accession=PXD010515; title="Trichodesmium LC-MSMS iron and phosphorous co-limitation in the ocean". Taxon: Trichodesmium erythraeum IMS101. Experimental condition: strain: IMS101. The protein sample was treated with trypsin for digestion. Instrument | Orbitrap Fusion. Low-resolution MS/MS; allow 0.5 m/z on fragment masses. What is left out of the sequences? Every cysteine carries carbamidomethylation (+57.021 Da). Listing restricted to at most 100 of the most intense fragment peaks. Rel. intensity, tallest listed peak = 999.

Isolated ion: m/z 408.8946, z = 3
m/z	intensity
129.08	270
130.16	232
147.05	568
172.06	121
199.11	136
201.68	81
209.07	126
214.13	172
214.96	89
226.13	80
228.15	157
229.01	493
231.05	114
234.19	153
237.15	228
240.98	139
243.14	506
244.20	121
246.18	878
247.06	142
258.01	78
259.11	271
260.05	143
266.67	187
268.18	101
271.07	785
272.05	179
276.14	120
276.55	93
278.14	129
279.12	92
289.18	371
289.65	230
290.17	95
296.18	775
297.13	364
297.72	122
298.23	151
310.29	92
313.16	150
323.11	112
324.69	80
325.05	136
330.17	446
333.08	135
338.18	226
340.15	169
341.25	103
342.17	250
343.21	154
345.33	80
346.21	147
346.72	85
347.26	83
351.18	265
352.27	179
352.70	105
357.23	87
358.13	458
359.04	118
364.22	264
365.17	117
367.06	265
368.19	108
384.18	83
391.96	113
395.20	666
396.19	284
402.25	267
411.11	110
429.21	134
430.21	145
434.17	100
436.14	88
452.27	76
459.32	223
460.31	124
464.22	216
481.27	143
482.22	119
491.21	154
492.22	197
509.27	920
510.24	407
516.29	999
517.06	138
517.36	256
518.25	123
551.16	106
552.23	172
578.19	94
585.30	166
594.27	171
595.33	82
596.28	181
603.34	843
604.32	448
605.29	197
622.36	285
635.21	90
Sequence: GTHVNISGGGVVK
Estimated confidence: 0.99
Chemical formula: C52H89N17O17
Theoretical neutral mass: 1223.6622 Da
Bond coverage: 10 of 12
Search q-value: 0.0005
From protein: Extracellular solute-binding protein, family 1 (Tery_3377, Q10Z45)
Neutral mass: 1223.662 Da
Order not shown by the fragments: G1-H3
Interpreted peaks: 147.05 = y1, 246.18 = y2, 268.18 = a3, 278.14 = b3-H2O, 296.18 = b3, 345.33 = y3, 395.20 = b4, 402.25 = y4, 459.32 = y5, 491.21 = b5-H2O, 492.22 = b5-NH3, 509.27 = b5, 510.24 = b5+i, 516.29 = y6, 603.34 = y7, 604.32 = y7+i, 622.36 = b6